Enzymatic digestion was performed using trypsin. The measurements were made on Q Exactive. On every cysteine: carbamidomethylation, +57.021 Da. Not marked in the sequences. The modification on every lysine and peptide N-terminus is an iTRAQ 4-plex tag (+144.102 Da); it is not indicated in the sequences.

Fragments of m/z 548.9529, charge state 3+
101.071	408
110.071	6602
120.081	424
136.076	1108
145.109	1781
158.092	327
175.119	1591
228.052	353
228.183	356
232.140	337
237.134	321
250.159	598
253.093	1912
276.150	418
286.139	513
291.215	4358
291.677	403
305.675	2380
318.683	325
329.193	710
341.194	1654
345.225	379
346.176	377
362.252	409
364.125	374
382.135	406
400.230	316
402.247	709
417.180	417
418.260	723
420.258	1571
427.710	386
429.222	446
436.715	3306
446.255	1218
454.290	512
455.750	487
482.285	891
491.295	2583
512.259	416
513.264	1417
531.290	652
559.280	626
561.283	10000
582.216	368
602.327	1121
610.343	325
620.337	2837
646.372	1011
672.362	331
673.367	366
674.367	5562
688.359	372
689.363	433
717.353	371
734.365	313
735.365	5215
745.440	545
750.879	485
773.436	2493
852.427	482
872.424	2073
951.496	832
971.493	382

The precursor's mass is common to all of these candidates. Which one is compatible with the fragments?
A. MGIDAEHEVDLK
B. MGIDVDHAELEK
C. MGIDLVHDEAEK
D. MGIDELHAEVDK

Which one? C, MGIDLVHDEAEK. Matching the b and y ions to the spectrum gives 4 for A, 5 for B, 15 for C and 4 for D.

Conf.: high, 99%
Fragment ions:
  561.283 b4
  110.071 imm(H)
  674.367 b5
  735.365 y5
  291.215 y1
  436.715 y6(2+)
  620.337 y4
  491.295 y3
  773.436 b6
  872.424 y6
  253.093 internal-HD
  145.109 cleaved tag
  420.258 y2
  513.264 b8(2+)
  446.255 b3
  602.327 y4-H2O
  646.372 a5
  418.260 a3
  402.247 y2-H2O
  745.440 a6
  286.139 internal-GID
  455.750 b7(2+)
  276.150 b1
  382.135 internal-HDE
  427.710 y6-H2O(2+)
  971.493 y7
  364.125 internal-HDE-H2O
  717.353 y5-H2O
  237.134 internal-VH